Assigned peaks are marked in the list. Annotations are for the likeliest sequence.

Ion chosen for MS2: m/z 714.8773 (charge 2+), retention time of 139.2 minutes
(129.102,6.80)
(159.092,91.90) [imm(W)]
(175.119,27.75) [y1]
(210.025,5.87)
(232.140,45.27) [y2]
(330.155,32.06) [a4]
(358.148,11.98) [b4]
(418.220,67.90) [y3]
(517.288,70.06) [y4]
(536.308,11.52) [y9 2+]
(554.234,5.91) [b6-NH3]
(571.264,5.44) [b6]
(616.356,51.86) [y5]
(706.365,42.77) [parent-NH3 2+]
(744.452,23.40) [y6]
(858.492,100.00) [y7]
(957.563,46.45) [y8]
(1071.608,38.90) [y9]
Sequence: GGGWNVNKVVWGR
Conf.: 0.99
Theoretical neutral mass: 1427.7422 Da
Mass error: -1.5 ppm
Matched intensity: 98%
Cleavages seen: 9 of 12
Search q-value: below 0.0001
Protein match: Pyruvate dehydrogenase E1 component (aceE, Q88QZ5)
Location: 279-291
Measured neutral mass: 1427.740 Da
Residues whose order the peaks leave open: G1-W4

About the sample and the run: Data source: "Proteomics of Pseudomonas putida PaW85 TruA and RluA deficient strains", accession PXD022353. Sample: Pseudomonas putida KT2440. Conditions of this sample: strain: PaW85 (KT2440 isogenic); material: whole cells; genotype: wild type; medium: M9 glucose + casamino acids; time: mid-log phase. The peptides result from digestion with trypsin. Data acquired on LTQ Orbitrap XL.